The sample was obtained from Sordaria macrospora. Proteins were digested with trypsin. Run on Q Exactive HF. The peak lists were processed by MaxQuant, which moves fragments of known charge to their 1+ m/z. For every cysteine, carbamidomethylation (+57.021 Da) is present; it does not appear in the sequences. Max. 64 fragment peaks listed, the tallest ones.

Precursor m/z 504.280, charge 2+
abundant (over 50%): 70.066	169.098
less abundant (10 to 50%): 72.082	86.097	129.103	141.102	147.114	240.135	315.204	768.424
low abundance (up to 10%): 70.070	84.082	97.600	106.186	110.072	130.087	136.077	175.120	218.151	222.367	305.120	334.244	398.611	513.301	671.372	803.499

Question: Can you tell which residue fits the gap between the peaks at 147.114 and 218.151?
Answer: They sit 71.037 apart, and that matches alanine (A) (residue mass 71.037).

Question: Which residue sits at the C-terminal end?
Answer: K, lysine.

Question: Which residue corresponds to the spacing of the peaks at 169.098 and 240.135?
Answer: The distance between the peaks is 71.037, which fits the residue mass of alanine (A), 71.037.

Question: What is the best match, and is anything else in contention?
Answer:
#1 PAAPSAPTPAK, probability 0.99

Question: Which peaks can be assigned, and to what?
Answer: 70.07 P immonium, 84.08 K-NH3 immonium, 129.10 y1-H2O, 130.09 y1-NH3, 141.10 a2, 147.11 y1, 169.10 b2, 218.15 y2, 240.14 b3, 315.20 y3, 513.30 y5, 671.37 y7, 768.42 y8